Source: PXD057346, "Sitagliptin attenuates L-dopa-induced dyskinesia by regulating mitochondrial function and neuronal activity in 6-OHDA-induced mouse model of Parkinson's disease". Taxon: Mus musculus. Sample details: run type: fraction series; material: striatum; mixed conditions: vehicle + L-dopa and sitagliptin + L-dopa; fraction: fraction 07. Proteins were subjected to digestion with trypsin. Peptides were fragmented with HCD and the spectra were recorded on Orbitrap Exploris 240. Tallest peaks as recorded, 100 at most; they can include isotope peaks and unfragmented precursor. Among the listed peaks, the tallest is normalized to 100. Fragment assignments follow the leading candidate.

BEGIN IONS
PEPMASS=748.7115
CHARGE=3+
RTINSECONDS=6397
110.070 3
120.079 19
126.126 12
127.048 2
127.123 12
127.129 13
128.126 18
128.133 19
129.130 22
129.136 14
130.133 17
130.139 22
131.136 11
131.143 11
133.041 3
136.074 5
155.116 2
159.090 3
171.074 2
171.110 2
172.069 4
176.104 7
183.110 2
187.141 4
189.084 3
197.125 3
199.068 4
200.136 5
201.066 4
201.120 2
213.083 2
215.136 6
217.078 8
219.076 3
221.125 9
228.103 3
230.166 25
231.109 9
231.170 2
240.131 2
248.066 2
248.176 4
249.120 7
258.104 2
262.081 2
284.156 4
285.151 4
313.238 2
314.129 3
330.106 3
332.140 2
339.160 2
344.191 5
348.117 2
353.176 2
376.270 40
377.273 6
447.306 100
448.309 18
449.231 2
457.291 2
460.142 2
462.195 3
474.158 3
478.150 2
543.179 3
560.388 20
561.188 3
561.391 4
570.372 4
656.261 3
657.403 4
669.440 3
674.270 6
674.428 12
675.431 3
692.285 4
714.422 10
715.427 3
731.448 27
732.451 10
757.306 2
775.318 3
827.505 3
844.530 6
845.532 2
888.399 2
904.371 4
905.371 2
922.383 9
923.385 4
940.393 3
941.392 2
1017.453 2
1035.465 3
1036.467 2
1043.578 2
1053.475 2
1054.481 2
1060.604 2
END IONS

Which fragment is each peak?
ion	m/z
y1	376.270
y2	447.306
y3	560.388
y4	674.428
y5	731.448
y6	844.530
y8	1060.604
b2	249.120
b4	449.231
b8	940.393
b9	1053.475
y4-NH3	657.403
y5-NH3	714.422
y6-NH3	827.505
y8-NH3	1043.578
b2-H2O	231.109
b3-H2O	344.191
b8-H2O	922.383
b9-H2O	1035.465
a2	221.125
int. LG	171.110
int. GN	172.069
int. LS-H2O	183.110
int. TL-CO	187.141
int. SE-CO	189.084
int. TL-H2O	197.125
int. SE-H2O	199.068
int. MS-H2O	201.066
int. LS	201.120
int. TL	215.136
int. SE	217.078
int. MS	219.076
int. SC[Carbamidomethyl]	248.066
int. C[Carbamidomethyl]T	262.081
int. LGN	285.151
int. TET-H2O	314.129
int. MSE-H2O	330.106
int. TET	332.140
int. MSE	348.117
int. TLSC[Carbamidomethyl]	462.195
int. SC[Carbamidomethyl]TE	478.150
imm. F	120.079
imm. C(cam)	133.041
whole tag	230.166
tag reporter	126.126
tag reporter	127.123
tag reporter	127.129
tag reporter	128.126
tag reporter	128.133
tag reporter	129.130
tag reporter	129.136
tag reporter	130.133
tag reporter	130.139
tag reporter	131.136
tag reporter	131.143
whole tag 13C	231.170
y1 13C	377.273
y2 13C	448.309
y3 13C	561.391
y4 13C	675.431
y5-NH3 13C	715.427
y5 13C	732.451
y6 13C	845.532
b8-H2O 13C	923.385
b8 13C	941.392
b9-H2O 13C	1036.467
b9 13C	1054.481

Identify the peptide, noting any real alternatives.
  FTLSC[Carbamidomethyl]TETLMSELGNIAK[TMT6plex] (0.99)